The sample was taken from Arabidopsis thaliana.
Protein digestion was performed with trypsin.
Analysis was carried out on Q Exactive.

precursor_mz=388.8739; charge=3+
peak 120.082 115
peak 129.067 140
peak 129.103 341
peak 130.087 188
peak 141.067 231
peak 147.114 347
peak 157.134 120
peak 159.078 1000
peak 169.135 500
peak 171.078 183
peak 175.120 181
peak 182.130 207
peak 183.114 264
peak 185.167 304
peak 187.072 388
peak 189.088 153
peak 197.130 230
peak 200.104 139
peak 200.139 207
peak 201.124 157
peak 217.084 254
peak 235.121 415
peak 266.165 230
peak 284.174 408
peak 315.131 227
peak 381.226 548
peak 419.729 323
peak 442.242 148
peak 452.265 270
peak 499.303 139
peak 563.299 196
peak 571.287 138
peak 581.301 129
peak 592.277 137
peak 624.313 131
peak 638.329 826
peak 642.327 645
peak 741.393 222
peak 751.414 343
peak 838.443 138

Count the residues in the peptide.
The peptide is 11 residues long.

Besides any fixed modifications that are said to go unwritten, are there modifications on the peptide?
No, there is none to report.

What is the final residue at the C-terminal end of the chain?
Lysine, i.e. K.

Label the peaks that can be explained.
159.078 a(2) | 638.329 y(6) | 381.226 y(3) | 235.121 internal PH | 284.174 y(2) | 187.072 b(2) | 147.114 y(1) | 751.414 y(7) | 129.103 y(1)-H2O | 452.265 y(4) | 266.165 y(2)-H2O | 315.131 b(3) | 563.299 y(5)-H2O | 130.087 y(1)-NH3 | 200.104 internal AQ | 581.301 y(5)

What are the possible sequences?
DAQVLGEAPHK 99%

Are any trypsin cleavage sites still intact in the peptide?
No missed sites.